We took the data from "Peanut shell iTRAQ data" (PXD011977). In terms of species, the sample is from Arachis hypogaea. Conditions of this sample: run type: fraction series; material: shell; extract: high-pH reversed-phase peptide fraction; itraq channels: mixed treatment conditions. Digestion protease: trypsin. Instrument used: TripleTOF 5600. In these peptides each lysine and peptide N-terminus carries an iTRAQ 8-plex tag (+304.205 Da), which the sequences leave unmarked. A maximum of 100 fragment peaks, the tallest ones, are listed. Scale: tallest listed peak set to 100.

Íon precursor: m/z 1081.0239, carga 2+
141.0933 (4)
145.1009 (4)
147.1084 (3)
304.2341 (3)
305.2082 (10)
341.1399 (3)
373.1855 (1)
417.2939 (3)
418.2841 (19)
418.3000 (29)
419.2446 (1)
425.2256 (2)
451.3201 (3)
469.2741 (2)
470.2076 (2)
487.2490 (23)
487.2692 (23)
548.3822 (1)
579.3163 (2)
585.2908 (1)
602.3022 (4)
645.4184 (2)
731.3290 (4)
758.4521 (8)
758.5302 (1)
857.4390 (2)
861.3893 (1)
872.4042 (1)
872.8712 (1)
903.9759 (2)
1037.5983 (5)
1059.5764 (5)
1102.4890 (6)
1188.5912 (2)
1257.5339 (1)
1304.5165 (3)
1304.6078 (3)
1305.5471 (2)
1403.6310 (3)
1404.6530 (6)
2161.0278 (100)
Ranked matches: {"LPQDVSDEIEEDPTGGR": "90%"}
Modifications: only the fixed ones | Theoretical neutral mass: 2160.0489 Da | Bond coverage: 6 of 16 | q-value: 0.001 | Observed mass: 2160.033 Da | Order not fixed by the main ion series: P2-D4, V5-D7, I9-E10, E11-D12, P13-R17
Ion assignments:
y4-NH3: 373.1855
b1: 418.3000
y5: 487.2692
y7: 731.3290
y16++: 872.4042
b7: 1059.5764
y10: 1102.4890
b8: 1188.5912
y13: 1403.6310